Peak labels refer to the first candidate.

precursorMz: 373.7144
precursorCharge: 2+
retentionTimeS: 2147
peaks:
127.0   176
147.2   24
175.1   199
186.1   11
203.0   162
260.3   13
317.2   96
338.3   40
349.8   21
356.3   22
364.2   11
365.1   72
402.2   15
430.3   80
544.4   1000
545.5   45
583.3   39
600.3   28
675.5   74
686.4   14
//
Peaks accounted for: y1 = 147.2; a2 = 175.1; b2 = 203.0; y2 = 260.3; b3 or y3 = 317.2; y6^2 = 338.3; y5 = 544.4; y5+i = 545.5; b6-NH3 = 583.3; b6 = 600.3; y6 = 675.5
Sequences that fit: {"AMNIGLK": "50%", "AMNLGLK": "50%"}

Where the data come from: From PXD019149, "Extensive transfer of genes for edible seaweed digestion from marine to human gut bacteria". Organism: Bacteroides thetaiotaomicron. Recorded for this sample: strain: 3731. Enzyme: trypsin. Instrument: LTQ Orbitrap Classic; fragmentation: CID. MS2 resolution: low (0.5 m/z tolerance).